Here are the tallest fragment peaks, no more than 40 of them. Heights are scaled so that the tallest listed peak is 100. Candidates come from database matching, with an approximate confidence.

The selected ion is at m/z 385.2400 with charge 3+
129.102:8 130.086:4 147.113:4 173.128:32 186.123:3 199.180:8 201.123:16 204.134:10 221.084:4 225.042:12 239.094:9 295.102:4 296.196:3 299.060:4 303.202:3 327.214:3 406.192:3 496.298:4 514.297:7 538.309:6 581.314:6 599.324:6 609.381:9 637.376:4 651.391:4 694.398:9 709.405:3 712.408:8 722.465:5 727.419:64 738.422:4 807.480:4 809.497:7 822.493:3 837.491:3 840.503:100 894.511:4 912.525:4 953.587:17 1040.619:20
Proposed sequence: LSIIGRPNVGK, probability 99%
Modified residues: none | Molecular formula: C51H92N16O14 | Calculated mass: 1152.6979 Da | Matched intensity: 68% | Bonds covered: 8 of 10 | Protein: GTPase Der (der, P64059) | Neutral mass: 1152.698 Da
Ions assigned: y1 = 147.113, y2 = 204.134, y3 = 303.202, y5 = 514.297, y7 = 727.419, y8 = 840.503, y9 = 953.587, y10 = 1040.619, b2 = 201.123, y1-H2O = 129.102, y1-NH3 = 130.086, y2-H2O = 186.123, b3-H2O = 296.196, a2 = 173.128, internal-IGR = 327.214

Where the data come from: Species: Staphylococcus aureus. Sample conditions: extract: insoluble protein fraction, trypsin digest. Digestion of the proteins employed trypsin. Run on Q Exactive.